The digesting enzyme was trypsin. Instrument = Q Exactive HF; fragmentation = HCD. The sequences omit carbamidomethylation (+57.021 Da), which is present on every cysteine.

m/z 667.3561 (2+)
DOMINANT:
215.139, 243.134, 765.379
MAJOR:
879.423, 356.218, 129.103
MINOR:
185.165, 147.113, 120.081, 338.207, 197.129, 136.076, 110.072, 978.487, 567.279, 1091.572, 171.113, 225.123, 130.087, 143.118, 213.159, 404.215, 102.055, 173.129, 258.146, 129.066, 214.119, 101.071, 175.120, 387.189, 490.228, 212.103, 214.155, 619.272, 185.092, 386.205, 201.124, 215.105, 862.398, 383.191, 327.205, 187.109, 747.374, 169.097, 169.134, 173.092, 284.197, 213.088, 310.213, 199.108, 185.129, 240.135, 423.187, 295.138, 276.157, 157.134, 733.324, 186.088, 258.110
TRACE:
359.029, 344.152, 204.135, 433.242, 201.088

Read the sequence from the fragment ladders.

Precursor (2+) at m/z 667.3561: neutral mass 1332.698 Da.

y ions, from the C-terminus, starting at water plus a proton (19.018):
y1 147.113: +128.095 = K
y2 276.157: +129.044 = E
y3 404.215: +128.058 = Q
y4 567.279: +163.064 = Y
y6 765.379: +198.100 = a gap that fits P + T (order open)
y7 879.423: +114.044 = N
y8 978.487: +99.064 = V
y9 1091.572: +113.085 = L/I
Step from the final y ion to the whole peptide (MH+): 242.13 = a gap that fits E + L/I, or K + N (order open)

Reading the b ions from the N-terminus, with a proton (1.007) as the start:
b2 243.134: +242.127 = a gap that fits E + L/I, or K + N (order open)
b3 356.218: +113.084 = L/I

From these steps alone: [gap 242.127]LVN[gap 198.100]YQEK. Mass does not tell L from I, so L stands for either.

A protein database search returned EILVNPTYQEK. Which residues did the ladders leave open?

- EI: calculated 242.127, observed 242.127
- PT: calculated 198.100, observed 198.100
The peptide's calculated mass is 1332.693 Da.

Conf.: 0.99
Peak annotations:
147.113 y1
276.157 y2
404.215 y3
567.279 y4
765.379 y6
383.191 y6++
879.423 y7
978.487 y8
1091.572 y9
243.134 b2
356.218 b3
129.103 y1-H2O
130.087 y1-NH3
258.146 y2-H2O
386.205 y3-H2O
387.189 y3-NH3
747.374 y6-H2O
862.398 y7-NH3
225.123 b2-H2O
338.207 b3-H2O
102.055 a1
215.139 a2
171.113 internal-PT-CO
185.165 internal-LV-CO
199.108 internal-PT
212.103 internal-NP
213.159 internal-LV
214.119 internal-VN
258.110 internal-QE
327.205 internal-LVN
490.228 internal-PTYQ
619.272 internal-PTYQE
101.071 imm. Q
136.076 imm. Y